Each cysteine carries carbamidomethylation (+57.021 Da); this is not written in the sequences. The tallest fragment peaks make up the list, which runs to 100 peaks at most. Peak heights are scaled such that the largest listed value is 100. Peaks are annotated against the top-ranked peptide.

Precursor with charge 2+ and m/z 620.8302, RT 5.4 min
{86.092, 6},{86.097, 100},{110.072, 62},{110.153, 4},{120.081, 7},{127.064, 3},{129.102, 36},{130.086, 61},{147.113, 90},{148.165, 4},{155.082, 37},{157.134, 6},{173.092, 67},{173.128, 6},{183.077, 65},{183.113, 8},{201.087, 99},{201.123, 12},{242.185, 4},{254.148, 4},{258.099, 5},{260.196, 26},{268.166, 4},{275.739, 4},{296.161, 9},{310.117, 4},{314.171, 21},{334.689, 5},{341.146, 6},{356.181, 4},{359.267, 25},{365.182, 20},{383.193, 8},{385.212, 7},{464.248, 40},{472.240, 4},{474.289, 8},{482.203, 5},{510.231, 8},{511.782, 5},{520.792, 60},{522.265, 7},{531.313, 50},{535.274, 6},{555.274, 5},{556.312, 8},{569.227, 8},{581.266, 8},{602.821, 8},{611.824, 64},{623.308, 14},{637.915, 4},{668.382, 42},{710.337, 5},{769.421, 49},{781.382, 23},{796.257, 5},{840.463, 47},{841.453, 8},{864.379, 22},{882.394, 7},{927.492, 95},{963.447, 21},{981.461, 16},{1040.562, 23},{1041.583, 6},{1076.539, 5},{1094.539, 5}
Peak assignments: 86.097 is imm L/I, 110.072 is imm H, 129.102 is y1-H2O, 130.086 is y1-NH3, 147.113 is y1, 173.092 is a2, 173.128 is LS-CO internal, 183.077 is b2-H2O, 183.113 is LS-H2O internal, 201.087 is b2, 201.123 is LS internal, 242.185 is y2-H2O, 260.196 is y2, 296.161 is b3-H2O, 310.117 is HGD internal, 314.171 is b3, 334.689 is y6 2+, 359.267 is y3, 383.193 is b4-H2O, 385.212 is y7 2+, 464.248 is y9 2+, 472.240 is b5, 474.289 is y4, 511.782 is y10-H2O 2+, 520.792 is y10 2+, 531.313 is y5, 555.274 is b6-H2O, 556.312 is y11 2+, 611.824 is p-H2O 2+, 668.382 is y6, 710.337 is b7, 769.421 is y7, 840.463 is y8, 864.379 is b9-H2O, 882.394 is b9, 927.492 is y9, 963.447 is b10-H2O, 981.461 is b10, 1040.562 is y10, 1076.539 is b11-H2O, 1094.539 is b11
Potential peptides:
  EALSATHGDVIK (firm)
Chemical formula: C53H89N15O19
Calculated mass: 1239.6459 Da
Precursor mass error: -0.1 ppm
Intensity explained: 85%
Cleavages seen: 11 of 11
Precursor neutral mass: 1239.646 Da

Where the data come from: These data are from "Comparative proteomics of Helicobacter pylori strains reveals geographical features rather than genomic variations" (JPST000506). Protease for the digest: trypsin.